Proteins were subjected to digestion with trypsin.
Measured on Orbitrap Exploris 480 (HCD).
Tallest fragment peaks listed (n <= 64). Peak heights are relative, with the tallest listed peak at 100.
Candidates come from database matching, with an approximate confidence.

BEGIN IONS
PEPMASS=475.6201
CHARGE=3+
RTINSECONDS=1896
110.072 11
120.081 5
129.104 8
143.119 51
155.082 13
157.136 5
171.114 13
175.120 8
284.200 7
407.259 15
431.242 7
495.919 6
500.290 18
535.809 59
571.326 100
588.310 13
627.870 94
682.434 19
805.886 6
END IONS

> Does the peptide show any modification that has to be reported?
Negative.

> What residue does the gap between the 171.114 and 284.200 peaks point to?
The separation is 113.086, consistent with leucine or isoleucine (L/I) at residue mass 113.084.

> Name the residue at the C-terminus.
R, that is, arginine.

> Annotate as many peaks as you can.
{"143.12": "a2", "171.11": "b2", "175.12": "y1", "284.20": "b3", "407.26": "y7++", "431.24": "y4", "500.29": "y9++", "535.81": "y10++", "571.33": "y11++", "627.87": "y12++"}

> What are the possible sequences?
GILAAADRLLGQAR
How sure: secure
Other contenders: none

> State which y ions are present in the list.
y1, y4, y7, y9, y10, y11 and y12.

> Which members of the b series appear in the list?
b2 and b3.